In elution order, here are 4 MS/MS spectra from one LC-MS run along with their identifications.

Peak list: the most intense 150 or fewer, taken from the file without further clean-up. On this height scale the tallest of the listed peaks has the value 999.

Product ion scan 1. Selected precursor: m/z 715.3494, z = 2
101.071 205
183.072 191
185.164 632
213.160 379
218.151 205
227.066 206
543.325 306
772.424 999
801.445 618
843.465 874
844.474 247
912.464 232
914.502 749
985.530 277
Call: EDEAAAAGTAPGITR (fairly high)
Fragment annotation:
227.066: b2-H2O
543.325: y5
772.424: y8
843.465: y9
844.474: y9 isotope
914.502: y10
985.530: y11

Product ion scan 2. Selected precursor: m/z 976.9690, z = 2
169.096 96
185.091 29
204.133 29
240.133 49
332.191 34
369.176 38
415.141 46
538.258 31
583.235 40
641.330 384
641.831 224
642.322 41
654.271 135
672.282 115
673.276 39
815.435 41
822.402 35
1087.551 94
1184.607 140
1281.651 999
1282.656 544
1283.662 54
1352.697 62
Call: ETDSPAAPPSGGAAAAAAQQGK (fairly high)
Fragment annotation:
169.096: internal PA
185.091: internal SP
204.133: y2
240.133: internal PAA
332.191: y3
415.141: b4-H2O
583.235: b6-H2O
641.330: y15++
641.831: y15++ isotope
654.271: b7-H2O
672.282: b7
815.435: y9
1087.551: y13
1184.607: y14
1281.651: y15
1282.656: y15 isotope
1283.662: y15 2nd isotope
1352.697: y16

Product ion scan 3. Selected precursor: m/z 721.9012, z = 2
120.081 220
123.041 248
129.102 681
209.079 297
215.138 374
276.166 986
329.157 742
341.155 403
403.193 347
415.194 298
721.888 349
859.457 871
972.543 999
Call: KENVIGLANLDTR (fairly high)
Fragment annotation:
276.166: y2
859.457: y8
972.543: y9

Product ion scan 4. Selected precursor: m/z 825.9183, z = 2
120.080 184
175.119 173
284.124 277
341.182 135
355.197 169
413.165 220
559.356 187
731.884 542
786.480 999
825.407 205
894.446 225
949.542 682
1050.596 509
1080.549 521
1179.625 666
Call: STPGEETYGAVLSALR (fairly high)
Fragment annotation:
175.119: y1
284.124: internal PGE
413.165: internal PGEE
559.356: y5
731.884: y14++
786.480: y8
949.542: y9
1050.596: y10
1179.625: y11

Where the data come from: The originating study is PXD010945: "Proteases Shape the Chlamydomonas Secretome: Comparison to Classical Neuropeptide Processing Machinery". The sample comes from Chlamydomonas reinhardtii. The sample: material: soluble secretome of mating gametes; extract: SDS-PAGE gel slice, tryptic digest. Protease used: trypsin. Tandem mass spectra were obtained on Orbitrap Fusion.